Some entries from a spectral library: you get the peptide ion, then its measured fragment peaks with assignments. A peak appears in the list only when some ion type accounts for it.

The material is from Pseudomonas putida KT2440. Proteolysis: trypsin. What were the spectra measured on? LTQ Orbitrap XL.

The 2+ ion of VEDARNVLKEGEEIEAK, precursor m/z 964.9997
```text
MZ 218.149; relInt 109; assignment y2
MZ 347.193; relInt 120; assignment y3
MZ 460.273; relInt 60; assignment y4
MZ 775.377; relInt 112; assignment y7
MZ 784.402; relInt 108; assignment b7
MZ 793.427; relInt 999; assignment y14++
MZ 850.942; relInt 112; assignment y15++
MZ 856.429; relInt 330; assignment b15++
MZ 891.952; relInt 142; assignment b16++
MZ 897.483; relInt 353; assignment b8
MZ 955.997; relInt 376; assignment precursor-H2O++
MZ 956.492; relInt 593; assignment precursor-NH3++
MZ 1025.578; relInt 59; assignment b9
MZ 1469.721; relInt 53; assignment b13
```
Chance of being right: 0.99

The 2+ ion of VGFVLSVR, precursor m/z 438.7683
```text
MZ 72.081; relInt 705; assignment immonium V
MZ 86.097; relInt 548; assignment immonium L/I
MZ 120.081; relInt 999; assignment immonium F
MZ 129.102; relInt 146; assignment a2
MZ 157.097; relInt 36; assignment b2
MZ 175.119; relInt 129; assignment y1
MZ 304.166; relInt 66; assignment b3
MZ 361.222; relInt 53; assignment y3
MZ 474.302; relInt 216; assignment y4
MZ 573.371; relInt 143; assignment y5
MZ 720.441; relInt 40; assignment y6
MZ 777.461; relInt 145; assignment y7
```
Chance of being right: 0.99